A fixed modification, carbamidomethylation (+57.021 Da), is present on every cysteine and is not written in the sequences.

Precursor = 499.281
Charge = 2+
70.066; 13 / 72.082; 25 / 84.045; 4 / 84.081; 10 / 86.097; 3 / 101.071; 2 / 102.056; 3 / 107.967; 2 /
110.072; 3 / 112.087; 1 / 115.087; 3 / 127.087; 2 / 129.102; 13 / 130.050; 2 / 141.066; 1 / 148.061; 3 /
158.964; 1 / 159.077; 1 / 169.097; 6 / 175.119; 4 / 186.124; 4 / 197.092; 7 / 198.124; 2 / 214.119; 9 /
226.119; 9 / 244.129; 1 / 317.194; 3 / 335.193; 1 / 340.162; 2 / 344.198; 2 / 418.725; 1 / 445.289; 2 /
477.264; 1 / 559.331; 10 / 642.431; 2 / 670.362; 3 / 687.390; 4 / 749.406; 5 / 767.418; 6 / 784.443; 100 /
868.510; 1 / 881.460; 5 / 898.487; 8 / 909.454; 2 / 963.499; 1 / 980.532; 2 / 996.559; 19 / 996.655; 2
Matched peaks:
70.066,imm P
72.082,imm V
84.045,imm Q-NH3
84.081,imm K-NH3
101.071,imm Q
112.087,imm R-NH3
175.119,y1
186.124,a2
197.092,b2-NH3
198.124,int PQ-CO
214.119,b2
226.119,int PQ
317.194,y3
340.162,int NPQ
344.198,y6^2
445.289,y4
559.331,y5
670.362,y6-NH3
687.390,y6
767.418,y7-NH3
784.443,y7
881.460,y8-NH3
898.487,y8
Rank 1: VNPQNKAAR
Probability: 0.99
Chemical formula: C41H72N16O13 | Calculated monoisotopic mass: 996.5465 Da | Matched intensity: 74% | Bond coverage: 7 of 8 | From protein: Peptidyl-prolyl cis-trans isomerase FKBP5 (FKBP5, Q13451) | Location: 380-388 | Neutral mass: 996.547 Da | Order not shown by the fragments: none

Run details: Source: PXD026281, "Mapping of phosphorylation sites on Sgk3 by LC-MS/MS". The material is from Homo sapiens. Sample details: strain: HEK 293T cells (expression host); material: purified recombinant Sgk3 protein; extract: GluC digest. Digestion: Glu-C. The measurements were made on Q Exactive. The software merged each recognised isotope cluster into one peak at charge 1.